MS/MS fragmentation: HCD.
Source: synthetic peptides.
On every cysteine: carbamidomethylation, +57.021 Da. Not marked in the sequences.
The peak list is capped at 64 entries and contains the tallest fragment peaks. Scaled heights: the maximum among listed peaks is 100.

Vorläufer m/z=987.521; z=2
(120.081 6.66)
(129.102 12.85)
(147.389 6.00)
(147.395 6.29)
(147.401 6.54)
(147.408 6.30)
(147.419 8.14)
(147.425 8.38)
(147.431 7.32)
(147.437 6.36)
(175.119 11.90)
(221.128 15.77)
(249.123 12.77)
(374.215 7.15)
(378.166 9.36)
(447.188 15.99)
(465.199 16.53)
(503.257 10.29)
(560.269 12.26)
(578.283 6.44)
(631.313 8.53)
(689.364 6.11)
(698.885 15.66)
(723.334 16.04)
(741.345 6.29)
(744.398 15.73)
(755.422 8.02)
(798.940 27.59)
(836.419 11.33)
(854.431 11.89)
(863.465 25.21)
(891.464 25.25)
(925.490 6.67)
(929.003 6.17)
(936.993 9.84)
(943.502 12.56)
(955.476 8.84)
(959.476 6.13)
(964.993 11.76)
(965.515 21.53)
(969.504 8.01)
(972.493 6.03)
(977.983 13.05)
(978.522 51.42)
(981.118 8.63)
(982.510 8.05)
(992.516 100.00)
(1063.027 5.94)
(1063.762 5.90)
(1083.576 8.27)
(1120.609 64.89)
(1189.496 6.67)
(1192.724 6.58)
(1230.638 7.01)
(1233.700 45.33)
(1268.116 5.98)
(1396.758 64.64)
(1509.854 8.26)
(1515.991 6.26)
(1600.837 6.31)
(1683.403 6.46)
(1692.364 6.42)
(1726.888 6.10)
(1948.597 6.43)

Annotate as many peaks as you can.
[(992.516, "y8"), (1120.609, "y9"), (1396.758, "y11"), (978.522, "precursor-H2O 2+"), (1233.700, "y10"), (798.940, "y13 2+"), (891.464, "y7"), (863.465, "y14 2+"), (465.199, "b4"), (723.334, "b6-H2O"), (447.188, "b4-H2O"), (221.128, "a2"), (744.398, "y6"), (698.885, "y11 2+"), (249.123, "b2"), (560.269, "b5-H2O"), (175.119, "y1"), (854.431, "b7"), (836.419, "b7-H2O"), (503.257, "y4"), (936.993, "y15 2+"), (378.166, "b3"), (631.313, "y5"), (1083.576, "b9"), (1509.854, "y12"), (755.422, "y12 2+"), (374.215, "y3"), (1230.638, "b10"), (120.081, "imm F"), (578.283, "b5"), (1600.837, "b13"), (741.345, "b6")]

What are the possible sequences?
#1 TFESIYLKTFLQEQAR (99%)